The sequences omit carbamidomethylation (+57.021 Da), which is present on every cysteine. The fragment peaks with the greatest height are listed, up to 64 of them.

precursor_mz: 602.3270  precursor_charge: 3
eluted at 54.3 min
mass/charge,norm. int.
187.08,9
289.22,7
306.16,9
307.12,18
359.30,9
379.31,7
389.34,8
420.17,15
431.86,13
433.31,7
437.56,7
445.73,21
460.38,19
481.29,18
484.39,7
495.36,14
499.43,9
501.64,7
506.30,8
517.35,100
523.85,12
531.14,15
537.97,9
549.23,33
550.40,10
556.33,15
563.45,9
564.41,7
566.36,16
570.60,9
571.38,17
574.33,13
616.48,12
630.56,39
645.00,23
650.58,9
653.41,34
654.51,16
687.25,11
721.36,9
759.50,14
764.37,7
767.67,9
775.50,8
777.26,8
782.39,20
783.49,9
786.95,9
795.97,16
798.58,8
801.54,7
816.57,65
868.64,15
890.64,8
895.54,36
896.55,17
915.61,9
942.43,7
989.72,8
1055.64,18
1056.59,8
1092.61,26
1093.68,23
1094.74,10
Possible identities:
  DVGPHRDLVGELGTAIR (prob. 99%)
Modifications: none | Mass error: +0.0 ppm | Share of listed intensity explained: 41% | Cleavages seen: 11 of 16 | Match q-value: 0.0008 | Source protein: Alpha-L-fucosidase 1 (FUCA1, A0AC11BM53) | Protein's organism: Ovis aries | Observed mass: 1803.959 Da | Residues the ladder does not order: D1-V2, P4-H5, R6-D7, A15-R17
Fragment annotation:
y3	359.30
b7(2+)	389.34
b8(2+)	445.73
y4	460.38
b9(2+)	495.36
y5-H2O	499.43
b5	506.30
y5	517.35
b10(2+)	523.85
y6	630.56
b12(2+)	645.00
y12(2+)	650.58
y7 or b15(2+)	759.50
y14(2+)	767.67
b7	777.26
y15(2+)	795.97
y8	816.57
b8	890.64
y9	915.61
b9	989.72

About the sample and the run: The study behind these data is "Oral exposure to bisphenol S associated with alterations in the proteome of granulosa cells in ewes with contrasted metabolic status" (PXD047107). The sample originates from Ovis aries. The enzyme used for digestion was trypsin. The experiment used LTQ Orbitrap Velos as its mass spectrometer. Low-resolution MS/MS; allow 0.5 m/z on fragment masses.